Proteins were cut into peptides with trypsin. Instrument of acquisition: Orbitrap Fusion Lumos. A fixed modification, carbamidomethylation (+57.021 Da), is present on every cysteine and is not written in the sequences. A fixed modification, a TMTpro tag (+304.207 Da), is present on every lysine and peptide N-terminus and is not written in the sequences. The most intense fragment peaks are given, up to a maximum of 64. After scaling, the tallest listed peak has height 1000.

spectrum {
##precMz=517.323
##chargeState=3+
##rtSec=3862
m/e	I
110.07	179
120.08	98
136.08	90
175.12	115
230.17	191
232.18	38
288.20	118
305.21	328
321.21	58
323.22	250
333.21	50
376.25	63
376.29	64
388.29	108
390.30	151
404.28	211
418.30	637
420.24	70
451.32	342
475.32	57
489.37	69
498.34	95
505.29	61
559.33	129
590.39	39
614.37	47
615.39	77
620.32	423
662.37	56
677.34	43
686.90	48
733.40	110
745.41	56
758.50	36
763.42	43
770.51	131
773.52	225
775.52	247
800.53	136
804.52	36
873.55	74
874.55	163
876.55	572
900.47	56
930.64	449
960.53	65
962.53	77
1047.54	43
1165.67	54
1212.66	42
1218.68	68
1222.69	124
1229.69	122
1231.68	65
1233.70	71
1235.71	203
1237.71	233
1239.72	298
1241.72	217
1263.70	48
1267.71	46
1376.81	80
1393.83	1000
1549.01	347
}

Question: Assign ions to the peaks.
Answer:
y1 451.32
y5 930.64
b1 376.25
b2 505.29
b3 620.32
b4 733.40
y2-NH3 590.39
y4-NH3 800.53
tag ion 305.21

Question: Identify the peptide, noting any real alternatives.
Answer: AEDLPLRK
Posterior probability: 0.95
Runners-up: none close